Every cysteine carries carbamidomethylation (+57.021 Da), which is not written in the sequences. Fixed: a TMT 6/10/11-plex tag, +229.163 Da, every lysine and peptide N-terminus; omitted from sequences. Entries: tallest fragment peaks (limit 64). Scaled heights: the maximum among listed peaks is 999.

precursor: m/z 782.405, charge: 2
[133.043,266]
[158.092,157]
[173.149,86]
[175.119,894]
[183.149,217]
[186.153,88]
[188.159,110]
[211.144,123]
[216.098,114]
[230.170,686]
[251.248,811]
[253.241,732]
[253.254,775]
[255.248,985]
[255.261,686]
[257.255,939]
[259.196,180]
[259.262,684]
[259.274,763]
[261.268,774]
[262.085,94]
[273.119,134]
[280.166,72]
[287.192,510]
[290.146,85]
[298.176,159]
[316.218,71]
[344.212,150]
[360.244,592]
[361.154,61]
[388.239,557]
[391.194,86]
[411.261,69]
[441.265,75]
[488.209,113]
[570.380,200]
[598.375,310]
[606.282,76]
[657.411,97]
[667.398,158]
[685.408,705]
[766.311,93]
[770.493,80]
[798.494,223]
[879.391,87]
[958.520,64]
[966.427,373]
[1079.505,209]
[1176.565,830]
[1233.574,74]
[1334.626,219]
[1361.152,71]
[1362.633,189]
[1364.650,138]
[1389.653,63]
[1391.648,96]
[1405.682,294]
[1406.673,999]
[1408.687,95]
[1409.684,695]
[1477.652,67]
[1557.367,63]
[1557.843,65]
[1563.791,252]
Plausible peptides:
  GTPISLCTNTDR: confident
Mods: only the fixed ones | Chemical formula: C61[13C]4H111N18[15N]O23S | Theoretical neutral mass: 1562.7925 Da | Backbone bonds with an ion: 10 of 11
Annotation:
133.04: immonium C(cam)
158.09: y1-NH3+
175.12: y1+
230.17: whole tag
259.20: a1+
273.12: y2-NH3+
280.17: int. PIS-H2O
287.19: b1+
290.15: y2+
298.18: int. PIS
360.24: a2+
361.15: int. SLC
388.24: b2+
391.19: y3+
411.26: int. PISL
488.21: y4-NH3+
570.38: a4+
598.38: b4+
606.28: y5+
657.41: a5+
667.40: b5-H2O+
685.41: b5+
766.31: y6+
770.49: a6+
798.49: b6+
879.39: y7+
958.52: b7+
966.43: y8+
1079.51: y9+
1176.57: y10+
1563.79: precursor+

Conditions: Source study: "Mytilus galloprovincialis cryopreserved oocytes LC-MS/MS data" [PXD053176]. The sample was sourced from Mytilus galloprovincialis. Sample conditions: material: oocytes; multiplexed conditions: seawater control, DMSO 1.5 M, ethylene glycol 1.5 M, each cryoprotectant with flash freezing or monitored slow freezing; fraction: 4. The sample was digested using trypsin. The experiment used LTQ Orbitrap Elite as its mass spectrometer.